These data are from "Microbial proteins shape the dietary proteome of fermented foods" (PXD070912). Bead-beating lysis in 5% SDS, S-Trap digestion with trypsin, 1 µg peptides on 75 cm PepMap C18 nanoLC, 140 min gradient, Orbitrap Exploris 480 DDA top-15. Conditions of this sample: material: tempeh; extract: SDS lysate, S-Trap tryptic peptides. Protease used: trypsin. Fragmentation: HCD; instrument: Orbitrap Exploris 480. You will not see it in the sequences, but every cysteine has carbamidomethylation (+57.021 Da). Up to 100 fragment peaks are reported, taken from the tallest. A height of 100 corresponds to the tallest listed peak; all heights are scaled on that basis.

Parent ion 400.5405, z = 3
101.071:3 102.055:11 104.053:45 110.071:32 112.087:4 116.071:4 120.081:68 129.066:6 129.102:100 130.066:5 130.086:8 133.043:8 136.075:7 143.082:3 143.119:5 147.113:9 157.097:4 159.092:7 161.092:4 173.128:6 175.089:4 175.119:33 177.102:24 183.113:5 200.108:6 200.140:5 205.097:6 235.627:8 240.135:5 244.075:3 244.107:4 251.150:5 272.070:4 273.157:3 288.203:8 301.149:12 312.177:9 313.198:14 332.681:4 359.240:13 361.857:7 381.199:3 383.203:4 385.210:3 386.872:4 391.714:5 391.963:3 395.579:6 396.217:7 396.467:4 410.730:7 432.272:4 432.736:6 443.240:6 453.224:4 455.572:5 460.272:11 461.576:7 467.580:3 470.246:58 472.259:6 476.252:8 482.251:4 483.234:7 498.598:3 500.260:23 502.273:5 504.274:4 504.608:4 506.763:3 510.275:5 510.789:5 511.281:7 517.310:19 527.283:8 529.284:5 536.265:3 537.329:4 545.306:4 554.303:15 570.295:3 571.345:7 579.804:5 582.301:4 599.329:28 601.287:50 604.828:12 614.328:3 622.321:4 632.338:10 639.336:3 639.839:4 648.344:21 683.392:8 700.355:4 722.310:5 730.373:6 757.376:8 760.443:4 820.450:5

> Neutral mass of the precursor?
With 1.00728 as the proton mass, (m/z − 1.00728) × 3 = 1198.600 Da.

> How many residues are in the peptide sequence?
It contains 11 residues.

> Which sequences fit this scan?
KAGWGVMASHR [confident]

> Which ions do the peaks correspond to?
[(101.071, "AG-28 internal"), (104.053, "imm. M"), (110.071, "imm. H"), (112.087, "imm. R-17"), (120.081, "b3-18^2"), (129.066, "AG internal"), (129.102, "GV-28 internal"), (157.097, "GV internal"), (159.092, "imm. W"), (175.119, "y1"), (183.113, "b2-17"), (200.108, "y3^2"), (200.140, "b2"), (235.627, "y4^2"), (240.135, "b3-17"), (244.107, "GW internal"), (301.149, "y5^2"), (312.177, "y2"), (381.199, "y3-18"), (443.240, "b4"), (453.224, "y4-17"), (470.246, "y4"), (482.251, "b5-18"), (483.234, "b5-17"), (500.260, "b5"), (536.265, "y10^2"), (582.301, "b6-17"), (599.329, "b6"), (601.287, "y5"), (700.355, "y6"), (730.373, "b7"), (757.376, "y7")]

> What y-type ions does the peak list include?
y1, y2, y3, y4, y5, y6, y7 and y10.

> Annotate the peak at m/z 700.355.
The m/z 700.355 peak is y6, meaning the last 6 residues (VMASHR), charge 1+.